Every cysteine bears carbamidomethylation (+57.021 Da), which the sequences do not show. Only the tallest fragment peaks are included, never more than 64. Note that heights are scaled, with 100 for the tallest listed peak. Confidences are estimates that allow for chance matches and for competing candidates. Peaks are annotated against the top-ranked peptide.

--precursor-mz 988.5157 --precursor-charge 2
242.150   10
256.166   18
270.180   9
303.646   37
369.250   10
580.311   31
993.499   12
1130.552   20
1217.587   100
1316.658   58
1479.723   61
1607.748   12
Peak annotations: y4 (580.311), y8 (993.499), y9 (1130.552), y10 (1217.587), y11 (1316.658), y12 (1479.723), b3 (256.166), b4 (369.250), int LQ (242.150), int GVL (270.180)
ID: VGVLQYVSHNALDEIYR, 99%
Chemical formula: C89H138N24O27; Bond coverage: 8 of 16; Protein's organism: Streptococcus mutans; Observed mass: 1975.017 Da

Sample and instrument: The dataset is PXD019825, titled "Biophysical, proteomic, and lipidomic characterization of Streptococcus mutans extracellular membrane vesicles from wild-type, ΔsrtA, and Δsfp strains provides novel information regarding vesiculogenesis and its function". The specimen is from Streptococcus mutans serotype C. Recorded for this sample: material: cytoplasmic membrane; medium: Terleckyj defined medium; genotype: srtA deletion. The enzyme used for digestion was trypsin. MS/MS acquired on Q Exactive HF.